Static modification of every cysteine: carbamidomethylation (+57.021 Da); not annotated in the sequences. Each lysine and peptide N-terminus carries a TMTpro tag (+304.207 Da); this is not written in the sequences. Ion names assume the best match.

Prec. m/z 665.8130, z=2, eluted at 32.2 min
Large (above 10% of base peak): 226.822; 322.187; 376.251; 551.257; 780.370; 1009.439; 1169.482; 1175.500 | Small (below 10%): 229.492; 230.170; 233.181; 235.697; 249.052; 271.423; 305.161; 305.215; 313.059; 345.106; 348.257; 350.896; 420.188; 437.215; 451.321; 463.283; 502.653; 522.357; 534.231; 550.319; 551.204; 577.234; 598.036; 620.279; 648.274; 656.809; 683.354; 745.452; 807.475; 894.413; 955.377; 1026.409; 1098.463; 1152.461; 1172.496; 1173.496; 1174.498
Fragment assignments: 322.187: y2 +FR | 437.215: y3 +D | 551.257: y4 +N | 955.377: y8 | 376.251: b1 +A | 463.283: b2 +S | 550.319: b3 +S | 780.370: b5 +DN[Deamidated] | 894.413: b6 +N | 1009.439: b7 +D | 305.161: y2-NH3 | 420.188: y3-NH3 | 534.231: y4-NH3 | 648.274: y5-H2O | 348.257: a1 | 656.809: precursor-H2O++ | 345.106: DN[Deamidated]N internal | 305.215: whole tag
Leading candidate: ASSDN[Deamidated]NDFR (confidence 99%)
Modified residues: deamidation on N5
Elemental formula: C48[13C]7H84N14[15N]2O22
Mass error: -0.5 ppm
Bond coverage: 6 of 8
Observed mass: 1329.611 Da
Stretches of unproven order: D4-N5, F8-R9

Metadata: Proteolytic enzyme: trypsin. Spectra were acquired on Orbitrap Fusion Lumos.